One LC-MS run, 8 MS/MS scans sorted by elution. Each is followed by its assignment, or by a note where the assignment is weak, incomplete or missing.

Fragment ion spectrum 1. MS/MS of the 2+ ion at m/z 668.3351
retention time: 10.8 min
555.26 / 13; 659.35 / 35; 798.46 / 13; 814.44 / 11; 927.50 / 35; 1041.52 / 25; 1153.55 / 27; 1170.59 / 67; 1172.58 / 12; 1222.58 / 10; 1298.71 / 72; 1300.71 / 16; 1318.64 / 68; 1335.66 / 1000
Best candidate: INKRTNAENEF 90%
Mass error: -1.7 ppm
Taxon: Homo sapiens
Assigned peaks:
ion	m/z
b7	798.46
b8	927.50
b10-NH3	1153.55
b10	1170.59
y10	1222.58
p	1335.66

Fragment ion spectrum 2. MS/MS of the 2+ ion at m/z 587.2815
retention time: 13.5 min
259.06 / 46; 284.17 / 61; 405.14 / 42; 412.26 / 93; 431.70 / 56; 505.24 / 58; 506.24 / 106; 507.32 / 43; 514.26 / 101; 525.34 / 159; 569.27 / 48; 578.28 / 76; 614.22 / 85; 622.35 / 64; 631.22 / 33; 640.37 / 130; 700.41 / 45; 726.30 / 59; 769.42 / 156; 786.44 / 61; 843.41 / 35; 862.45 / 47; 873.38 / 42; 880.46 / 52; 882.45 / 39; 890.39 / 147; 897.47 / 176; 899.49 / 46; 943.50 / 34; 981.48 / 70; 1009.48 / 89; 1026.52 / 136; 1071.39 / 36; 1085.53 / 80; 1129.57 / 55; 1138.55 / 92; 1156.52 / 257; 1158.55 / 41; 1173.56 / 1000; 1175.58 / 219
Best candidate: (ac)-LKQLDEQEE 85%; else anything else 15%
Mass error: -6.5 ppm
Taxon: Caenorhabditis elegans
Assigned peaks:
ion	m/z
b3	412.26
b8-NH3(2+)	505.24
b4-H2O	507.32
b4	525.34
p-H2O(2+)	578.28
b5-H2O	622.35
y5-H2O	631.22
b5	640.37
b6	769.42
b7-NH3	880.46
y7	890.39
b7	897.47
b8-NH3	1009.48
b8	1026.52

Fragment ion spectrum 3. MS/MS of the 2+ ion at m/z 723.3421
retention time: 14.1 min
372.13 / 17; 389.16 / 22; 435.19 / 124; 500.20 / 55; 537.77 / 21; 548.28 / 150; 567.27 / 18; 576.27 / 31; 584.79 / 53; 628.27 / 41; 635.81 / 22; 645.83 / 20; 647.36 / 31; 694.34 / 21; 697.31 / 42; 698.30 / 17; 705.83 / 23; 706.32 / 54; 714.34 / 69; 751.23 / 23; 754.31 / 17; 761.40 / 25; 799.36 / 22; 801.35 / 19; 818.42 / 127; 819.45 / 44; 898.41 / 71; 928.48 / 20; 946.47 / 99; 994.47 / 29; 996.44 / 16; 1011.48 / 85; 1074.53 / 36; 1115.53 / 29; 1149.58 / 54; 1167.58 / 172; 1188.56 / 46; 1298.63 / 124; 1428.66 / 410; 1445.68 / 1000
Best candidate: (ac)-NTNQQGNVIRME 85%; else anything else 15%
Mass error: -2.2 ppm
Taxon: Caenorhabditis elegans
Assigned peaks:
ion	m/z
b4	500.20
y9(2+)	537.77
y4	548.28
b5	628.27
y5	647.36
p-H2O(2+)	714.34
y6	761.40
y7	818.42
b8	898.41
y8-H2O	928.48
y8	946.47
b9-NH3	994.47
b9	1011.48
y9	1074.53
b10-H2O	1149.58
b10	1167.58
y10	1188.56
b11	1298.63
p	1445.68

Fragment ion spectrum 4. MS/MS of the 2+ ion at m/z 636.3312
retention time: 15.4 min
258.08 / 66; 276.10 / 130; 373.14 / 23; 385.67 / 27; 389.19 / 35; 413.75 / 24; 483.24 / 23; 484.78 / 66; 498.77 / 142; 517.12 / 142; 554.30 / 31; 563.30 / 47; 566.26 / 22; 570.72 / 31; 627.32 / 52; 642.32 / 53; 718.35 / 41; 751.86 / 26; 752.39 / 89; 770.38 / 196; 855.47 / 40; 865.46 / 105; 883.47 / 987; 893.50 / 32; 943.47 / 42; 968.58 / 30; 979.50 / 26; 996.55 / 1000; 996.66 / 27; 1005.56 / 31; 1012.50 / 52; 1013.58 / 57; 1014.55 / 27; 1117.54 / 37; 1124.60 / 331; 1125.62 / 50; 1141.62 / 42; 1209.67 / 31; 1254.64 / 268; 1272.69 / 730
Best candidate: (ac)-ISQRDQLIQE 75%; else anything else 25%
Assigned peaks:
ion	m/z
b8(2+)	498.77
b9-NH3(2+)	554.30
p-H2O(2+)	627.32
b5	642.32
b6	770.38
a7	855.47
b7-H2O	865.46
b7	883.47
b8-NH3	979.50
b8	996.55
y8-NH3	1012.50
b9	1124.60

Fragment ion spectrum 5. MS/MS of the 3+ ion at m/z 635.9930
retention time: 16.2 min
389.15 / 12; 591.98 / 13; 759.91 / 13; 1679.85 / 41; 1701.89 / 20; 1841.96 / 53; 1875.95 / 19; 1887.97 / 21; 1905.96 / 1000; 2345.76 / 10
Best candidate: (+26)-SLDKAAFDRLKVM(ox)PSAD 35%; else anything else 65%
Assigned peaks:
ion	m/z
y15	1679.85
b15	1701.89
p	1905.96

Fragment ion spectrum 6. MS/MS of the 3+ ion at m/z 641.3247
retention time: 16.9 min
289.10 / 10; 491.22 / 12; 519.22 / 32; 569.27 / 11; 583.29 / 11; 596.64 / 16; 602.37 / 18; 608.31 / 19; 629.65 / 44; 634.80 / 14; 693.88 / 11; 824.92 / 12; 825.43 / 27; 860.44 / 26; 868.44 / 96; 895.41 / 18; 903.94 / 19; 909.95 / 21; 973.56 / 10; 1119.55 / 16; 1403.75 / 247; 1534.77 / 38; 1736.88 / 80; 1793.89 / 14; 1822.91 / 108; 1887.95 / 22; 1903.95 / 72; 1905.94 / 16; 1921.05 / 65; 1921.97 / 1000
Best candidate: VSSNMPWFKGWAVERK 90%
Mass error: -7.6 ppm
Taxon: Caenorhabditis elegans
Assigned peaks:
ion	m/z
b5	519.22
y5	602.37
y15(3+)	608.31
y11-NH3(2+)	693.88
y13(2+)	824.92
y14(2+)	868.44
y8	973.56
y11	1403.75
y15	1822.91
p	1921.97

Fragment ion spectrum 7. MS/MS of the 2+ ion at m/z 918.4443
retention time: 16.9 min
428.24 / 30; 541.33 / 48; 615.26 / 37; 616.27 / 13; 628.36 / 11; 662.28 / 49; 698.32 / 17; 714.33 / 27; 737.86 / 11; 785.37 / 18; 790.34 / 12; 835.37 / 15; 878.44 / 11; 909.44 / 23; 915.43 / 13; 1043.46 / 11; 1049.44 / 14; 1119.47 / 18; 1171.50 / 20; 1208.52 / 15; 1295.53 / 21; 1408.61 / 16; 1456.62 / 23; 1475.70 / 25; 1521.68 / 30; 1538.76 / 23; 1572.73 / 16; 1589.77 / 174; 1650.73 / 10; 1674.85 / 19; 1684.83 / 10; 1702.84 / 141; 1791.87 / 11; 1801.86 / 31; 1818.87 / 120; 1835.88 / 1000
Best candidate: TNVILSM(ox)DNSRNLDLD 80%; else TNVILSM(ox)DNNRSLDLD 5%
The fragments do not clearly separate these candidates.
Assigned peaks, taking the likeliest candidate:
ion	m/z
b5	541.33
b6	628.36
b13(2+)	737.86
p-H2O(2+)	909.44
y9-H2O	1043.46
y10	1208.52
y11	1295.53
y12	1408.61
y13	1521.68
b14-NH3	1572.73
b14	1589.77
b15-H2O	1684.83
b15	1702.84

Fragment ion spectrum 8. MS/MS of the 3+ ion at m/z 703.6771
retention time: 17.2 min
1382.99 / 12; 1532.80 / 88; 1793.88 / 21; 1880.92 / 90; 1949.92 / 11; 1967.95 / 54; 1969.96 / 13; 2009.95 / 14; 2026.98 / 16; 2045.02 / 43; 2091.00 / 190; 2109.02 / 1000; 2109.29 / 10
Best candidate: (ac)-VSSNM(ox)PWFKGWAVERKE 35%; else anything else 65%
Assigned peaks:
ion	m/z
y12	1532.80
y14	1793.88
y15	1880.92
y16-H2O	1949.92
y16	1967.95
p	2109.02

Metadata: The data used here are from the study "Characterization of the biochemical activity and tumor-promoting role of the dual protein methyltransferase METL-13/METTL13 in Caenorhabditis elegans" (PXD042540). The biological source of the sample is Caenorhabditis elegans. The study tests whether the C. elegans METTL13 ortholog METL-13 methylates elongation factor EEF-1A at the N-terminal G2 and at K55, as the human enzyme does. EEF-1A was enriched from wild-type and metl-13(tm6870) mutant worm extracts, and its methylation was measured by LC-MS/MS. For digestion, Glu-C was used.